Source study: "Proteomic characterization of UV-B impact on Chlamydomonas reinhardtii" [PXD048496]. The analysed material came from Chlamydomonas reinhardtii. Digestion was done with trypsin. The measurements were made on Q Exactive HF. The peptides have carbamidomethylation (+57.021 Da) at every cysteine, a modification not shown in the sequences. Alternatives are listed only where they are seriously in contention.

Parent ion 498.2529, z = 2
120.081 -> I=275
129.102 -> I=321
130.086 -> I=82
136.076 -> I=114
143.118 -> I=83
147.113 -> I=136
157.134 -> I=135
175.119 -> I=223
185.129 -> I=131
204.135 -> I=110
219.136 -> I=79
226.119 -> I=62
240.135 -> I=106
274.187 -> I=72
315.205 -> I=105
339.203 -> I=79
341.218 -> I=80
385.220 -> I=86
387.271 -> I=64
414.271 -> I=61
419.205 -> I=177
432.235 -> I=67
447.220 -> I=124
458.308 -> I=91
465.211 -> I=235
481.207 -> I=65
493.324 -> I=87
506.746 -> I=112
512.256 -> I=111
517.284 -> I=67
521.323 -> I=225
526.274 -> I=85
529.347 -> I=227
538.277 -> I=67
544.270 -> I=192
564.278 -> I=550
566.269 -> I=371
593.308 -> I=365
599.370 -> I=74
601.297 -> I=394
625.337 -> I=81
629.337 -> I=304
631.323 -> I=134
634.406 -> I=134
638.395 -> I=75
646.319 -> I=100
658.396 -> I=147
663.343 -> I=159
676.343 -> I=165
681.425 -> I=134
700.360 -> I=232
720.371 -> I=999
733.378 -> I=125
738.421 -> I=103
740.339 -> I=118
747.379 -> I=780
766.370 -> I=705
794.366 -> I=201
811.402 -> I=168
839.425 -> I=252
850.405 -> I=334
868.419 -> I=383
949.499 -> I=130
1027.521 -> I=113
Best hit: GAFGVVCSAK
Estimated confidence: 0.99
Precursor error: +0.6 ppm
Explained intensity: 26%
Cleavages seen: 5 of 9
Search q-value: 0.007
From protein: Mitogen-activated protein kinase (CHLRE_12g508900v5, A8IKD6)
Protein positions: 52-61
Protein's organism: Chlamydomonas reinhardtii
Neutral mass: 994.491 Da
Order not fixed by the main ion series: G1-F3, C7-A9
Annotation:
720.371 y7
564.278 y5
850.405 y8-NH3
129.102 y1-H2O
120.081 immonium F
465.211 y4
663.343 y6
147.113 y1
646.319 y6-NH3
130.086 y1-NH3